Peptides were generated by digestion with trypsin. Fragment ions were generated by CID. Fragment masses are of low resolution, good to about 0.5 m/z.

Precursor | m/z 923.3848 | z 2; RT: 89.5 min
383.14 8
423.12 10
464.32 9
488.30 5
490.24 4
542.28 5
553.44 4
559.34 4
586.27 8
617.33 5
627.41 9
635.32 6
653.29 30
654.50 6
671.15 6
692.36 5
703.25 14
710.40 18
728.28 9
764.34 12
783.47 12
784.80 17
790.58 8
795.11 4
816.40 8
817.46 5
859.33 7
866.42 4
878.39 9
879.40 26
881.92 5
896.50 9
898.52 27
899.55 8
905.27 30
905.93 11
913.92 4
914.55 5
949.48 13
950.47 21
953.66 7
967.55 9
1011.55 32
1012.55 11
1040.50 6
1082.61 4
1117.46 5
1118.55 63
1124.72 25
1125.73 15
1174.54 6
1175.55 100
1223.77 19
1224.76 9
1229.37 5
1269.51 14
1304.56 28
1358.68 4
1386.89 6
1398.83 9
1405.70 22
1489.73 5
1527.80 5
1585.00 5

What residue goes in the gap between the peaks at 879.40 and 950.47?
Observed difference: 71.07. Matching residue: alanine (A). Residue mass: 71.04.

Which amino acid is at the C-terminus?
Arginine (R).

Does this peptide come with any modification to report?
Yes. Modification(s): a heavy SILAC label on R17.

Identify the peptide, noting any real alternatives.
* GGYYTEGPAADFEMGDR[Label:13C(6)15N(4)], probability 99%

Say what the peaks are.
m/z 423.12: b4-H2O
m/z 488.30: y4
m/z 542.28: b5
m/z 617.33: y5
m/z 653.29: b6-H2O
m/z 703.25: y13^2
m/z 710.40: b7-H2O
m/z 728.28: b7
m/z 764.34: y6
m/z 784.80: y14^2
m/z 866.42: y15^2
m/z 878.39: b9-H2O
m/z 879.40: y7
m/z 896.50: b9
m/z 914.55: precursor-H2O^2
m/z 949.48: b10-H2O
m/z 950.47: y8
m/z 967.55: b10
m/z 1082.61: b11
m/z 1118.55: y10
m/z 1175.55: y11
m/z 1304.56: y12
m/z 1358.68: b13
m/z 1405.70: y13
m/z 1489.73: b14

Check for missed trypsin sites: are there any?
Zero.

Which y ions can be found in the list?
y4, y5, y6, y7, y8, y10, y11, y12, y13, y14 and y15.

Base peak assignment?
The peak at m/z 1175.55 comes from y11, that is, the last 11 residues (GPAADFEMGDR), charge 1+.